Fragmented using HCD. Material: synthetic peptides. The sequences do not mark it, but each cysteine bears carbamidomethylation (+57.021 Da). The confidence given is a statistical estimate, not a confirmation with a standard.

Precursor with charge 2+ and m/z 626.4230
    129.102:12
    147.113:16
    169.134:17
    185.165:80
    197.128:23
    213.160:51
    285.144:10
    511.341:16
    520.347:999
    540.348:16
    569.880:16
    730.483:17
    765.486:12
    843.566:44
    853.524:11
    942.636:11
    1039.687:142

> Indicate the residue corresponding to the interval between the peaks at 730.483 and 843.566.
Taking the difference yields 113.083, in agreement with leucine or isoleucine (L/I), residue mass 113.084.

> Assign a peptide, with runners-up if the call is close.
LVPVLQTLIKK
Certainty: 0.99

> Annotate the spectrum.
mz,ion
147.113,y1
730.483,y6
843.566,y7
942.636,y8
1039.687,y9
520.347,y9++
569.880,y10++
213.160,b2
129.102,y1-H2O
511.341,y9-H2O++
185.165,a2
169.134,VP-CO internal
197.128,VP internal

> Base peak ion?
At m/z 520.347: y9++, corresponding to the last 9 residues (PVLQTLIKK), charge 2+.

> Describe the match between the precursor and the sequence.
The error is -0.9 ppm, given a calculated m/z of 626.4236.

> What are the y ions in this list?
y1, y6, y7, y8, y9 and y10.